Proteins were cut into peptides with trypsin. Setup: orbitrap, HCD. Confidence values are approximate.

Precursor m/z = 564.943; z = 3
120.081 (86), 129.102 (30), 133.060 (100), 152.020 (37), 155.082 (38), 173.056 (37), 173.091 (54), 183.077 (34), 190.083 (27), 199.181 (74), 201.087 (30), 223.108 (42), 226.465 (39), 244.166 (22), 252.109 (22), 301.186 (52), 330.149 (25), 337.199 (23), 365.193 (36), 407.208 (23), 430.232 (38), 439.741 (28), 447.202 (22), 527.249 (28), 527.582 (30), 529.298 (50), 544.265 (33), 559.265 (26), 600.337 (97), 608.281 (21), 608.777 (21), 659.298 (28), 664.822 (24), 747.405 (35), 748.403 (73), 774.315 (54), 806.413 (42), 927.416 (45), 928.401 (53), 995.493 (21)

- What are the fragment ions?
  y3 = 407.21; y4 = 544.27; y5 = 659.30; y5²⁺ = 330.15; y6 = 774.32; y10²⁺ = 608.28; y11²⁺ = 664.82; b4 = 365.19; b8 = 806.41; y4-NH3 = 527.25; a4 = 337.20; precursor-NH3³⁺ = 559.27; int GGH = 252.11; y10²⁺ 13C = 608.78

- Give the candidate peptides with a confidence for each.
  IGGHLVDNIDDHMTR
Assignment confidence: 0.99

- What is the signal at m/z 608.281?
  What appears at m/z 608.281 is y10²⁺, namely the last 10 residues (VDNIDDHMTR), charge 2+.